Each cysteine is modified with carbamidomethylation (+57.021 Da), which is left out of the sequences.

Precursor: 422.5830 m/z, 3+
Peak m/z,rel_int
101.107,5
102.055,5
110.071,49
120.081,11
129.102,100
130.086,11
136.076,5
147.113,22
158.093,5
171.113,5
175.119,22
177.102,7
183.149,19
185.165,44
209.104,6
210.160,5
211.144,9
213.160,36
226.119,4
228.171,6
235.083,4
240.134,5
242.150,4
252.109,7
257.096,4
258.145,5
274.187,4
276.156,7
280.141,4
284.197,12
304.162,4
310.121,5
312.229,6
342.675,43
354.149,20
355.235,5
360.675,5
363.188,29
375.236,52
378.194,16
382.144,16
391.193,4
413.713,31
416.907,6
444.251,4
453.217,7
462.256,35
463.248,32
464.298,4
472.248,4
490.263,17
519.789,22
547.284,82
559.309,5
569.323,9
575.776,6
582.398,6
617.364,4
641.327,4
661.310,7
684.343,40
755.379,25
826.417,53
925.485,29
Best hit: KVIVAAHGN(+0.98)SLR, probability 0.99
Error: +1.6 ppm; Explained intensity: 64%; Order taken from the database: S10-L11
Ions assigned: a1 = 101.107, imm H = 110.071, y1-NH3 = 158.093, int(VA) = 171.113, y1 = 175.119, int(VI-CO) = 185.165, int(AH) = 209.104, b2-H2O = 210.160, b2-NH3 = 211.144, int(VI) = 213.160, b2 = 228.171, int(VAA) = 242.150, int(AAH) = 280.141, int(IVA) = 284.197, int(VIV) = 312.229, y6++ = 342.675, int(IVAA) = 355.235, y3 = 375.236, y7++ = 378.194, y8++ = 413.713, precursor-NH3+++ = 416.907, y9++ = 463.248, y4-H2O = 472.248, y4 = 490.263, y10++ = 519.789, y5 = 547.284, y11++ = 569.323, b6 = 582.398, y6 = 684.343, y7 = 755.379, y8 = 826.417, y9 = 925.485

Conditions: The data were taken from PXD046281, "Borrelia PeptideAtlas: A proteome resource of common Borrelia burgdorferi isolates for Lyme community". Sample: Borreliella burgdorferi. Sample conditions: run type: fraction series; strain: B31-5A4; extract: total proteome, high pH reversed-phase fractionation; fraction: fraction 7.